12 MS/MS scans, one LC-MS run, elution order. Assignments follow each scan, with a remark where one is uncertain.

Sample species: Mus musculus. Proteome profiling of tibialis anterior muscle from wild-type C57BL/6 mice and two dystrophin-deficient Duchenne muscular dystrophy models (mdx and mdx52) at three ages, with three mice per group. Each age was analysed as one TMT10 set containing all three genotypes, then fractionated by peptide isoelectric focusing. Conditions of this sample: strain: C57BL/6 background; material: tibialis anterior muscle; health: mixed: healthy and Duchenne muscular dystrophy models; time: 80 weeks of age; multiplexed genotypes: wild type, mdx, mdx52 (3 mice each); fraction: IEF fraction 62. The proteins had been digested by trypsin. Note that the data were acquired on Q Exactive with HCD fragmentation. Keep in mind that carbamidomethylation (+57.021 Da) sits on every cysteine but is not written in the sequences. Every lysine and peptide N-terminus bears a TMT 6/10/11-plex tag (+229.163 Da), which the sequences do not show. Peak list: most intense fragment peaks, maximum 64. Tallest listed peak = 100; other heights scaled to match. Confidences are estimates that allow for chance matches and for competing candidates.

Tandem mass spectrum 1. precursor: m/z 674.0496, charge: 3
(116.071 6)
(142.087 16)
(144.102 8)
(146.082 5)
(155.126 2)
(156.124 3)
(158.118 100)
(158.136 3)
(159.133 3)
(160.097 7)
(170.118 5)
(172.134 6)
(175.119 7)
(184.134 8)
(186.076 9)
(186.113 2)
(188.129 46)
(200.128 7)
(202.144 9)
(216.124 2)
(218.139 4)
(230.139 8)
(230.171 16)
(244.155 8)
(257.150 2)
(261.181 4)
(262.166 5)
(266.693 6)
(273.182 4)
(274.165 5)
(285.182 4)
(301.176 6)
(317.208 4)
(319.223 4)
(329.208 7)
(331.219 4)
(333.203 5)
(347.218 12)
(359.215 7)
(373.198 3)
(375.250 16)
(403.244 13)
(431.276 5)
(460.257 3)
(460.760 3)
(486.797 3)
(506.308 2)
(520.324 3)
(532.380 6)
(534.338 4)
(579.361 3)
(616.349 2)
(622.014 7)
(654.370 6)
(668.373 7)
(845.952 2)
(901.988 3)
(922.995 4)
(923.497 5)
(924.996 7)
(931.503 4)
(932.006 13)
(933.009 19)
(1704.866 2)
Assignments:
y1: 175.12
y2: 532.38
y2^2: 266.69
y3^2: 331.22
y5^2: 460.26
b1: 359.22
b4^2: 486.80
b9^2: 923.50
p-NH3^3: 668.37
cleaved tag: 230.17
y5^2+i: 460.76
Peptide: EQQKEEEEKR
Confidence: 0.90
PTMs: only the fixed ones
Molecular formula: C77[13C]12H149N20[15N]3O29
Precursor mass error: +3.2 ppm
Intensity explained: 13%
Observed mass: 2019.127 Da

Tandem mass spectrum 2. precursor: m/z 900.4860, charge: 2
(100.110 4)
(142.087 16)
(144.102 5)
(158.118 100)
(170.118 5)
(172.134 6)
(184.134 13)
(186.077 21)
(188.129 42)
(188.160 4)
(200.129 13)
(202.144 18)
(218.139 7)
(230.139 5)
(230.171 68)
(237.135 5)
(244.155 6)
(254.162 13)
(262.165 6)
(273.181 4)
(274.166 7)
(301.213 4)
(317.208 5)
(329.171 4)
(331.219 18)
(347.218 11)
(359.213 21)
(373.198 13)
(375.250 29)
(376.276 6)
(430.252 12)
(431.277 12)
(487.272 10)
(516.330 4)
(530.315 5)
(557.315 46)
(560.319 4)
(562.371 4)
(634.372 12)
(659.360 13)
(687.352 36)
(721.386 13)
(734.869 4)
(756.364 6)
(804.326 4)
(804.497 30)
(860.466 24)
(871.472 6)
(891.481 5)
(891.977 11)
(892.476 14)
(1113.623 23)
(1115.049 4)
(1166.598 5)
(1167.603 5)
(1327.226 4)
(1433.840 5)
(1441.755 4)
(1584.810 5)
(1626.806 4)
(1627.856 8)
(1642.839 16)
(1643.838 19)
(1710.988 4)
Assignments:
y1: 376.28
y4: 634.37
y6: 860.47
y8: 1113.62
y8^2: 557.32
y12: 1441.76
y12^2: 721.39
b1: 359.21
b2: 430.25
b3: 487.27
b5: 687.35
b9: 1166.60
y3-NH3: 530.32
a1: 331.22
a5: 659.36
p-H2O^2: 891.48
p-NH3^2: 891.98
cleaved tag: 230.17
p-NH3^2+i: 892.48
b9+i: 1167.60
Peptide: EAGAEPRPESGNK
Confidence: 0.98
PTMs: only the fixed ones
Molecular formula: C70[13C]8H128N20[15N]2O26
Precursor mass error: -0.3 ppm
Intensity explained: 41%
Observed mass: 1798.957 Da

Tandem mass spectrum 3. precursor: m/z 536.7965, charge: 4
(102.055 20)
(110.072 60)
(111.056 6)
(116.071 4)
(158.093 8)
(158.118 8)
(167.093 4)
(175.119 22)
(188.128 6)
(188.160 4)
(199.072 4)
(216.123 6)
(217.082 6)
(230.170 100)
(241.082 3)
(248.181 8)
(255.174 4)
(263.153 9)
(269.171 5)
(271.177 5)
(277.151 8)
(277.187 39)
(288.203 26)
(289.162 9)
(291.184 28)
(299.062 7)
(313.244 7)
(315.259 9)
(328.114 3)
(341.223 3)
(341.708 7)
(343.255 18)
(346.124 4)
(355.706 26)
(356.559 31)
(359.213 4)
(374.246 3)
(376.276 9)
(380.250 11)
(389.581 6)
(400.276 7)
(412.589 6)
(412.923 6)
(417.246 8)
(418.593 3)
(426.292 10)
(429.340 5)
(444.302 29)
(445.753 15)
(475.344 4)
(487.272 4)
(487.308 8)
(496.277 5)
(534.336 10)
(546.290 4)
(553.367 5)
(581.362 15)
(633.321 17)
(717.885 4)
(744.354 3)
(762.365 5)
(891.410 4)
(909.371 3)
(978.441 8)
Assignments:
y1: 175.12
y2: 288.20
y3: 417.25
y4: 546.29
y5: 633.32
y6: 762.37
y7: 891.41
y8: 978.44
y10^2: 717.89
b1: 343.26
b2: 444.30
b3: 581.36
b3^2: 291.18
b4^2: 355.71
b5^2: 534.34
b5^3: 356.56
b6^3: 389.58
b7^3: 418.59
y1-NH3: 158.09
y2-NH3: 271.18
y6-H2O: 744.35
b2-H2O: 426.29
a1: 315.26
a3: 553.37
int. SE-H2O: 199.07
int. SE: 217.08
int. SEE-H2O: 328.11
int. SEE: 346.12
int. EK: 487.31
immonium E: 102.06
immonium H: 110.07
cleaved tag: 230.17
Peptide: ITHEKVSEESEELR
Confidence: 0.99
PTMs: only the fixed ones
Molecular formula: C86[13C]8H156N22[15N]2O32
Precursor mass error: +2.0 ppm
Intensity explained: 69%
Observed mass: 2143.157 Da

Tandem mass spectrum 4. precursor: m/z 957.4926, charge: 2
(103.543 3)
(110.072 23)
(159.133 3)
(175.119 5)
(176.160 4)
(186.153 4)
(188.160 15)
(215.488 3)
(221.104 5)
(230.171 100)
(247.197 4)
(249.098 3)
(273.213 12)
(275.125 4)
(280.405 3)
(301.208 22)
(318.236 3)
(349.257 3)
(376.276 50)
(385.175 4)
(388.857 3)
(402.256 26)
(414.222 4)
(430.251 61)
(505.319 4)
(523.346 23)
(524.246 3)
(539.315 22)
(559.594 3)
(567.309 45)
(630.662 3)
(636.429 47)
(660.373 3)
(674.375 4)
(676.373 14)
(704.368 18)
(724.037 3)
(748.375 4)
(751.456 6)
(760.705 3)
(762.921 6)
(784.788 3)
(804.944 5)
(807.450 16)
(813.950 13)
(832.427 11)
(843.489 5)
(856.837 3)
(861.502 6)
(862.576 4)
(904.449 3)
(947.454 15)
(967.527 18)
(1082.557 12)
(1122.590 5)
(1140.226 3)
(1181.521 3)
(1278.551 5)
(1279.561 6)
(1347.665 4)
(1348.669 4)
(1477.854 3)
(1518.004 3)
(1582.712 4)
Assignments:
y1: 376.28
y2: 523.35
y3: 636.43
y4: 751.46
y6: 967.53
y7: 1082.56
y9: 1347.67
b1: 301.21
b2: 430.25
b3: 567.31
b4: 704.37
b5: 832.43
b6: 947.45
b9: 1278.55
a1: 273.21
a2: 402.26
a3: 539.32
a4: 676.37
int. HH: 275.13
immonium H: 110.07
cleaved tag: 230.17
b9+i: 1279.56
y9+i: 1348.67
Peptide: AEHHQDSEDLFK
Confidence: 0.99
PTMs: only the fixed ones
Molecular formula: C78[13C]8H130N20[15N]2O27
Precursor mass error: +1.1 ppm
Intensity explained: 75%
Observed mass: 1912.971 Da

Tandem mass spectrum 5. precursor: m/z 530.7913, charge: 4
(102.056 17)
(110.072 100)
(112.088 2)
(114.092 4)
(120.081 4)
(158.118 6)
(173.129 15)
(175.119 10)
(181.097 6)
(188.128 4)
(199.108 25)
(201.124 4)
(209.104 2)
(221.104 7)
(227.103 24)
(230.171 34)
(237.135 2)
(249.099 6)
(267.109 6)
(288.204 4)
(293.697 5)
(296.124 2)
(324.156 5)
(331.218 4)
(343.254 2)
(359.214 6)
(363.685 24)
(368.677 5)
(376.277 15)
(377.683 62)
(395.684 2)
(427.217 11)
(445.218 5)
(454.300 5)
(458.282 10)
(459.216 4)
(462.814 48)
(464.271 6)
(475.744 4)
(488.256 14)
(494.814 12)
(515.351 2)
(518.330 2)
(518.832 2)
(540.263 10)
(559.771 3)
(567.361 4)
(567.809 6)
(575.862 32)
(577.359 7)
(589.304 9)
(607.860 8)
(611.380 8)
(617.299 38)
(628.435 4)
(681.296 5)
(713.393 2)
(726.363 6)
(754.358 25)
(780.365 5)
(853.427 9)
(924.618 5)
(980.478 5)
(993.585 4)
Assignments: no ion series assigned
Peptide: no confident match
Observed mass: 2119.136 Da

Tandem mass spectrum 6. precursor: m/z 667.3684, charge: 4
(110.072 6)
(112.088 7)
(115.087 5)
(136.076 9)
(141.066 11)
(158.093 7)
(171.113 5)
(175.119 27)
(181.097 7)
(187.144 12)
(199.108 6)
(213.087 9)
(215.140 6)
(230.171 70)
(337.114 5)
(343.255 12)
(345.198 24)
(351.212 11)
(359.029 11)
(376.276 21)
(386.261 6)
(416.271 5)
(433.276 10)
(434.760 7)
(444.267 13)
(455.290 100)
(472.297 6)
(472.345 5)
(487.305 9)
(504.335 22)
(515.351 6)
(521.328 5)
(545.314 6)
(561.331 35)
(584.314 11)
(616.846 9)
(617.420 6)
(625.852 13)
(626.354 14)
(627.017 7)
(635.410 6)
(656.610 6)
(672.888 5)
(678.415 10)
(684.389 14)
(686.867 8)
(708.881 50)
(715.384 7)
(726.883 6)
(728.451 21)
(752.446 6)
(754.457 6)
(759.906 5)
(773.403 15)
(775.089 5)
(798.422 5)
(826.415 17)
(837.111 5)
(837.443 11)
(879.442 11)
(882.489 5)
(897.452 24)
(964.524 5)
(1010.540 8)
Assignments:
y1: 175.12
y5^2: 455.29
y7^2: 561.33
y8^2: 625.85
y10^2: 726.88
b1: 345.20
b2: 444.27
b3: 545.31
b4^2: 351.21
b11^2: 708.88
b12^2: 773.40
b14^2: 879.44
y1-NH3: 158.09
y2-NH3: 515.35
y3-NH3: 678.42
y8-H2O^2: 616.85
b4-NH3: 684.39
b6-NH3: 882.49
a2: 416.27
int. PT-CO: 171.11
int. PT-H2O: 181.10
int. TI-CO: 187.14
int. PT: 199.11
int. PD: 213.09
int. TI: 215.14
int. YK: 521.33
immonium R-NH3: 112.09
immonium Y: 136.08
cleaved tag: 230.17
y8^2+i: 626.35
Peptide: DVTRPTITTSDEPDTLYKR
Confidence: 0.99
PTMs: only the fixed ones
Molecular formula: C110[13C]8H194N28[15N]2O39
Precursor mass error: +4.4 ppm
Intensity explained: 63%
Observed mass: 2665.444 Da

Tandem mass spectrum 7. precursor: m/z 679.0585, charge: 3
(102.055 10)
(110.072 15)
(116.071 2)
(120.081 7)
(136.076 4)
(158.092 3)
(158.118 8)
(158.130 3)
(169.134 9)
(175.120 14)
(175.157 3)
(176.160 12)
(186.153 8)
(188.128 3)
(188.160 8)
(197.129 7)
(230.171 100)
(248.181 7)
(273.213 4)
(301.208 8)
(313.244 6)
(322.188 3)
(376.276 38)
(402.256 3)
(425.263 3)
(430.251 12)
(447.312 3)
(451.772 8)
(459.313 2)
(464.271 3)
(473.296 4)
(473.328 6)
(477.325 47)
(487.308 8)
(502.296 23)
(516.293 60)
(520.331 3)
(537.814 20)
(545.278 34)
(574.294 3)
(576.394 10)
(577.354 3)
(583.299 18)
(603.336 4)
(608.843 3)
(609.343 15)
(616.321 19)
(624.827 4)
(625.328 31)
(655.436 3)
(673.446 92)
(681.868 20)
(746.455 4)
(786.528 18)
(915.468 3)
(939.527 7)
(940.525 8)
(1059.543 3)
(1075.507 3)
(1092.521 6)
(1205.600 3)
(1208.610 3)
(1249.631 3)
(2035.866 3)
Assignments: no ion series assigned
Peptide: no confident match
Observed mass: 2034.154 Da

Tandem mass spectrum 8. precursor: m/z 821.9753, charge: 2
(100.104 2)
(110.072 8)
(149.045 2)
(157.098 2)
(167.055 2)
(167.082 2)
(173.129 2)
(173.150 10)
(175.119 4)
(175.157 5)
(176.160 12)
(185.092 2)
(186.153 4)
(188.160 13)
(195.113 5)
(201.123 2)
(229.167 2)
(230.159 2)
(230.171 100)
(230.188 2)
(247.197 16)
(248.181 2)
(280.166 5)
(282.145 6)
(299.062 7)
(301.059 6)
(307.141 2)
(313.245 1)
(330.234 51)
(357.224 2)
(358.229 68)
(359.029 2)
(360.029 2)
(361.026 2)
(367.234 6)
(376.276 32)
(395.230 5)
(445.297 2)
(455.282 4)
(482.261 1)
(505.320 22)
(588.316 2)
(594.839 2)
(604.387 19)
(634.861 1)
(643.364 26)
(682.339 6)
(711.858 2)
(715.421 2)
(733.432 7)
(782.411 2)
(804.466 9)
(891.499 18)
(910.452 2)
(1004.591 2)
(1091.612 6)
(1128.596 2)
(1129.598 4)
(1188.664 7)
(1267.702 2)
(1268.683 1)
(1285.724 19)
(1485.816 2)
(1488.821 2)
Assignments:
y1: 376.28
y2: 505.32
y3: 604.39
y4: 733.43
y5: 804.47
y6: 891.50
y7: 1004.59
y8: 1091.61
y9: 1188.66
y9^2: 594.84
y10: 1285.72
y10^2: 643.36
b1: 358.23
b2: 455.28
y4-H2O: 715.42
y10-H2O: 1267.70
a1: 330.23
int. PS-CO: 157.10
int. PS-H2O: 167.08
int. SI-CO: 173.13
int. PS: 185.09
int. PP: 195.11
int. SI: 201.12
int. PPS: 282.15
int. PPSI: 395.23
int. PPSIS: 482.26
cleaved tag: 230.17
Peptide: QPPSISAEVEK
Confidence: 0.99
PTMs: only the fixed ones
Molecular formula: C67[13C]8H125N15[15N]2O23
Precursor mass error: +1.0 ppm
Intensity explained: 74%
Observed mass: 1641.936 Da

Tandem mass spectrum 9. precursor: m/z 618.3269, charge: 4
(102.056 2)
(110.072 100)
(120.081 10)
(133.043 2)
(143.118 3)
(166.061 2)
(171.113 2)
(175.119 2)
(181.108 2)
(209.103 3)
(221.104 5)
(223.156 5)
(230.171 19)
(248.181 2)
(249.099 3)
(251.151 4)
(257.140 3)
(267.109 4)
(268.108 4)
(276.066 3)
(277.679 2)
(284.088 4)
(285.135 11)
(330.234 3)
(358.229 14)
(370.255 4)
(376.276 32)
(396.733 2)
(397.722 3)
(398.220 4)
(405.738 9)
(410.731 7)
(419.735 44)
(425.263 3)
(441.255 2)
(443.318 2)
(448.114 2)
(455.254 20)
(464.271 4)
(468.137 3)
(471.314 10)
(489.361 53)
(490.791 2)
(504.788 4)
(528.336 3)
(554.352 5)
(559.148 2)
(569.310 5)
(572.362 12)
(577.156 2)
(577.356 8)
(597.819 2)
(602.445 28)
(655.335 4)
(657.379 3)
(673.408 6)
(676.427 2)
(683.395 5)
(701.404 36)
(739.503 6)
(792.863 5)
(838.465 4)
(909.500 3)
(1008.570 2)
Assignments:
y1: 376.28
y2: 489.36
y3: 602.45
y4: 739.50
y4^2: 370.26
b1: 358.23
b2: 471.31
b3: 572.36
b4: 701.40
b5: 838.47
b5^2: 419.74
b6: 909.50
b6^2: 455.25
b7: 1008.57
b7^2: 504.79
b8^2: 569.31
b9^2: 597.82
b10^2: 655.34
b12^2: 792.86
b3-H2O: 554.35
b4-H2O: 683.40
b5-H2O^2: 410.73
a1: 330.23
a2: 443.32
a4: 673.41
int. AV-CO: 143.12
int. AV: 171.11
int. HA-CO: 181.11
int. HA: 209.10
int. HI-CO: 223.16
int. EH-H2O: 249.10
int. HI: 251.15
int. FH-CO: 257.14
int. EH: 267.11
int. DC: 276.07
int. FH: 285.14
int. FHI: 398.22
int. GDCD: 448.11
immonium E: 102.06
immonium H: 110.07
immonium F: 120.08
immonium C(cam): 133.04
cleaved tag: 230.17
Peptide: QLTEHAVEGDCDFHILK
Confidence: 0.99
PTMs: only the fixed ones
Molecular formula: C103[13C]8H174N26[15N]2O33S
Precursor mass error: +2.3 ppm
Intensity explained: 88%
Observed mass: 2469.278 Da

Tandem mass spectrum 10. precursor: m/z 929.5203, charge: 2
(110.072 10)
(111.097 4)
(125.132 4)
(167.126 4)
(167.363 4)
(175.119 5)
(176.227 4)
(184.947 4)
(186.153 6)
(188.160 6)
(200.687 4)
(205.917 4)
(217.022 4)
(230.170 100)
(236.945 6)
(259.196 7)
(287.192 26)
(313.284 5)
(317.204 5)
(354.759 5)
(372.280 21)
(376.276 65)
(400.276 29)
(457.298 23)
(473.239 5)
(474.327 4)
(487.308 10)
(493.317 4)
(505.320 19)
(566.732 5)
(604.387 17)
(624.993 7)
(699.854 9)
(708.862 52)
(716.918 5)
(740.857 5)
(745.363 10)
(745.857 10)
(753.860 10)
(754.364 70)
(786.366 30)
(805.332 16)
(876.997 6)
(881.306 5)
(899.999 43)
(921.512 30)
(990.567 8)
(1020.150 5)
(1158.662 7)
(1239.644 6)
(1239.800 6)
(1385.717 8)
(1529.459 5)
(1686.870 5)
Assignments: no ion series assigned
Peptide: not identified
Observed mass: 1857.026 Da

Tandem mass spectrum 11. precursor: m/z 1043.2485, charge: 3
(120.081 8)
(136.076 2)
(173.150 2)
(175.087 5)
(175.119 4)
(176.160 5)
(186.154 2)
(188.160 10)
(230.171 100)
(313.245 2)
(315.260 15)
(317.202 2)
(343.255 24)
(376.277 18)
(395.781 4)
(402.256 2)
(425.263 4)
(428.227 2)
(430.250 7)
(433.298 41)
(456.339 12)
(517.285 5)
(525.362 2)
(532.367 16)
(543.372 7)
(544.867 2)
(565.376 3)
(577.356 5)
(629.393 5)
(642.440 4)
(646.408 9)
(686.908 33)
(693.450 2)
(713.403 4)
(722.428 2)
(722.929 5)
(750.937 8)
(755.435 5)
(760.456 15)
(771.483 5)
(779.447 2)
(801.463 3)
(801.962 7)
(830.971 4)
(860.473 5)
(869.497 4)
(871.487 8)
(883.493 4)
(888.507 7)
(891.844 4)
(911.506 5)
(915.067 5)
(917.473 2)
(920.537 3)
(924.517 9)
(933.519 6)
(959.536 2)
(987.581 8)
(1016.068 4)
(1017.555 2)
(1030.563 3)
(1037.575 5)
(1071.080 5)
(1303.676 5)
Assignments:
y1: 376.28
y2: 433.30
y3: 532.37
y4: 646.41
y5: 760.46
y6: 888.51
y7: 987.58
b1: 343.26
b2: 456.34
b3: 543.37
b4: 642.44
b5: 771.48
b7^2: 629.39
b8^2: 686.91
b9^2: 722.43
b10^2: 750.94
b11^2: 801.46
b13^2: 933.52
b15^2: 1071.08
y6-NH3: 871.49
b3-H2O: 525.36
b13-H2O^2: 924.52
a1: 315.26
p-NH3^3: 1037.58
immonium F: 120.08
immonium Y: 136.08
cleaved tag: 230.17
Peptide: ILSVEKEDAGTYTFQVQNNVGK
Confidence: 0.99
PTMs: only the fixed ones
Molecular formula: C131[13C]12H230N31[15N]3O43
Precursor mass error: +2.1 ppm
Intensity explained: 72%
Observed mass: 3126.724 Da

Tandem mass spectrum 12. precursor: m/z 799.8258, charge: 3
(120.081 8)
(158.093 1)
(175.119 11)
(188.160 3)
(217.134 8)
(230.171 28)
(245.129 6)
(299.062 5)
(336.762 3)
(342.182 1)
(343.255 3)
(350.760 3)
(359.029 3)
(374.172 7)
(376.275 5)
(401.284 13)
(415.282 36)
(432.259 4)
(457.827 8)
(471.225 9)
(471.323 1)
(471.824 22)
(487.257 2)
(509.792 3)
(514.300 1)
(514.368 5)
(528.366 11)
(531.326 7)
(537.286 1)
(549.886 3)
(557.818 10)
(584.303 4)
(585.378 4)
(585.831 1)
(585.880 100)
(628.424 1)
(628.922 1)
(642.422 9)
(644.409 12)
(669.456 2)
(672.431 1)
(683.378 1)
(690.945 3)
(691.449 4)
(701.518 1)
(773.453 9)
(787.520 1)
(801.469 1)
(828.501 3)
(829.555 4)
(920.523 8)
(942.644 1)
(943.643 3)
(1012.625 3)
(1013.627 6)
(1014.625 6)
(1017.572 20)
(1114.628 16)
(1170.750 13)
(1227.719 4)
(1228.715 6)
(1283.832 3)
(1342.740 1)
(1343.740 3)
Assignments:
y1: 175.12
y4: 432.26
y5: 531.33
y6: 644.41
y7: 773.45
y8: 920.52
y9: 1017.57
y10: 1114.63
y10^2: 557.82
y11: 1227.72
y12: 1342.74
b1: 343.26
b2^2: 350.76
b3: 829.56
b3^2: 415.28
b4: 942.64
b4^2: 471.82
b5^2: 528.37
b6: 1170.75
b6^2: 585.88
b7: 1283.83
b7^2: 642.42
b8^2: 690.95
y1-NH3: 158.09
y5-NH3: 514.30
int. PF-CO: 217.13
int. PF: 245.13
int. PPF: 342.18
int. PFE: 374.17
int. PPFE: 471.23
int. PFEI: 487.26
int. PPFEIV: 683.38
immonium F: 120.08
cleaved tag: 230.17
b8^2+i: 691.45
y11+i: 1228.72
Peptide: LKELIDLPPFEIVTGVR
Confidence: 0.99
PTMs: only the fixed ones
Molecular formula: C107[13C]8H191N23[15N]2O29
Precursor mass error: +4.5 ppm
Intensity explained: 81%
Observed mass: 2396.456 Da